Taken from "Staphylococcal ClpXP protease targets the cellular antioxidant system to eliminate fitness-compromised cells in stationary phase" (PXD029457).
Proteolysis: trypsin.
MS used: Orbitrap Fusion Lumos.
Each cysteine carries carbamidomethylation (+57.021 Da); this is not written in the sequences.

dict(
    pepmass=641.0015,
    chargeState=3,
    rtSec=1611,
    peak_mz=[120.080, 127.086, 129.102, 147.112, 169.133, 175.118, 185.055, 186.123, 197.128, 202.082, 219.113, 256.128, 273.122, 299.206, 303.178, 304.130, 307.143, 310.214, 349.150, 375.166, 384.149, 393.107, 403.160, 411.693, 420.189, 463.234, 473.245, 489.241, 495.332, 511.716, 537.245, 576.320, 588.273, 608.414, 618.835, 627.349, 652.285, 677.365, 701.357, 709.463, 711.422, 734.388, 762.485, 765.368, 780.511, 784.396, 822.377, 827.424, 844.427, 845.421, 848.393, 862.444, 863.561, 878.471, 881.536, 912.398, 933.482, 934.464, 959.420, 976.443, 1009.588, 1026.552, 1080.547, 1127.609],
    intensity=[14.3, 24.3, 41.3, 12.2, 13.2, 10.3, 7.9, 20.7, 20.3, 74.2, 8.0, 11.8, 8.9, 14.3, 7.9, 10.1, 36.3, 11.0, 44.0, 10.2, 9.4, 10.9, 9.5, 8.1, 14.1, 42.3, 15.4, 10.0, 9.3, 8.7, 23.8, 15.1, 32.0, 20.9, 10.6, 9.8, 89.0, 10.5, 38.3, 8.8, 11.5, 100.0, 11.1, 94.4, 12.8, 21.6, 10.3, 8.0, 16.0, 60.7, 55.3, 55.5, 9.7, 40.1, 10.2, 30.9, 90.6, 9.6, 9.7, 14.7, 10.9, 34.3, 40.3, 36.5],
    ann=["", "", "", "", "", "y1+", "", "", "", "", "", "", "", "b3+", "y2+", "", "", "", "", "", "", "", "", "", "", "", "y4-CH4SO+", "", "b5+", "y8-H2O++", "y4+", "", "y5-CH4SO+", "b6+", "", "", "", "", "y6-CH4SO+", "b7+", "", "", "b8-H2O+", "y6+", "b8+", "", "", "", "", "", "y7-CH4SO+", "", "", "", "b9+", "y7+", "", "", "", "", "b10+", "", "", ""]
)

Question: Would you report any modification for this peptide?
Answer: Yes. To report: oxidation on M11 and oxidation on M15.

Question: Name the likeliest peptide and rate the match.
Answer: LGKPVITATQM[Oxidation]LDSM[Oxidation]QR
Assignment confidence: near certain

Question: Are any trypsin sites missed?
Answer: None were missed.

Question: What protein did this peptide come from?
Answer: Pyruvate kinase (pyk, Q99TG5), residues 269 to 285.